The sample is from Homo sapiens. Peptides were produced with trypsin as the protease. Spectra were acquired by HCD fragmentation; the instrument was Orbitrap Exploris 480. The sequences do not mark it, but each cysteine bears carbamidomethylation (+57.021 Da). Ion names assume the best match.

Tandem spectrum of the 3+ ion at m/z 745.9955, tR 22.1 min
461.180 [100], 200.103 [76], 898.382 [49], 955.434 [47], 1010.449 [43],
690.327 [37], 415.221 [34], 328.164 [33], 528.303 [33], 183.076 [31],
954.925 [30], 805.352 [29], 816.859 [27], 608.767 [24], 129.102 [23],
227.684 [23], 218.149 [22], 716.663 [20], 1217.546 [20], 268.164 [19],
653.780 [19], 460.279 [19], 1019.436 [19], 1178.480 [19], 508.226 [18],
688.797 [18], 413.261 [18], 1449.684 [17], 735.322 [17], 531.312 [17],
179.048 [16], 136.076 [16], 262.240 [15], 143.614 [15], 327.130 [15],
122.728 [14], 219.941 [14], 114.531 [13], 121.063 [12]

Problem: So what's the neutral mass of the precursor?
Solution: Evaluating 3 × (m/z − 1.00728) gives 2234.965 Da.

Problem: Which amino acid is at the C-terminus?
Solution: Cysteine (C)

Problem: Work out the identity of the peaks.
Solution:
mz,ion
179.048,y1
461.180,y4
690.327,y6
805.352,y7
1178.480,y10
653.780,y11++
735.322,y12++
816.859,y13++
898.382,y14++
954.925,y15++
200.103,b2
328.164,b3
1010.449,y16-NH3++
183.076,b2-NH3
136.076,Imm-Y
955.434,y15++ isotope

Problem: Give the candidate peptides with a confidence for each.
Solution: AQQLYYYKDEEDTKPQGC
Confidence: firm

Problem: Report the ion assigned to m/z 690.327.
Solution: m/z 690.327 is identified as y6, representing the last 6 residues (TKPQGC), charge 1+.

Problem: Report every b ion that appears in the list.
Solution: b2 and b3.

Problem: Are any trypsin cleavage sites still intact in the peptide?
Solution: Number missed: 1, directly after K8.